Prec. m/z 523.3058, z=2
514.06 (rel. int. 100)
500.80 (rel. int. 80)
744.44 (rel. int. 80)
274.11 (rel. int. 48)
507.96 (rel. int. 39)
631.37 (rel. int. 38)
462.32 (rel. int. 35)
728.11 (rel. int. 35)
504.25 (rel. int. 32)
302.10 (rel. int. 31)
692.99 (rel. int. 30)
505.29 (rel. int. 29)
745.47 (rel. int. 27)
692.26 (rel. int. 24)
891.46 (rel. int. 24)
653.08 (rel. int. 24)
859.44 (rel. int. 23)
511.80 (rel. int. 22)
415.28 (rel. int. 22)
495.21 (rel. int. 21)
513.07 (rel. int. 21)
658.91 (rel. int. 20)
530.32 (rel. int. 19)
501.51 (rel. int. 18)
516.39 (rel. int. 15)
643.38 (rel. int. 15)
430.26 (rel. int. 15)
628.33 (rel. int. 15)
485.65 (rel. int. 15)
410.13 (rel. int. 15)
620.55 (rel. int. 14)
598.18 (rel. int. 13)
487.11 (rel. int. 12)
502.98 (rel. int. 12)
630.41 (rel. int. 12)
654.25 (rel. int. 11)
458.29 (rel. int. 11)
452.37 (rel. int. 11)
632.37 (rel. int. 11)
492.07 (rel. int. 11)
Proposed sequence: (cam)-PFLDIQKK
Confidence: 80%
Neutral mass: 1044.597 Da
Assignments: 274.11: a2; 302.10: b2; 415.28: b3; 514.06: p-H2O++; 516.39: y4; 530.32: b4; 631.37: y5; 632.37: y5 isotope; 643.38: b5; 744.44: y6; 745.47: y6 isotope; 891.46: y7

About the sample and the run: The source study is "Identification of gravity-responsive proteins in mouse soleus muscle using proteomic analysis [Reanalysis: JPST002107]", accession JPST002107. organism=Mus musculus. Proteolysis: trypsin. How were the spectra acquired? On LTQ Orbitrap Elite, using CID. Low-resolution MS/MS; allow 0.5 m/z on fragment masses.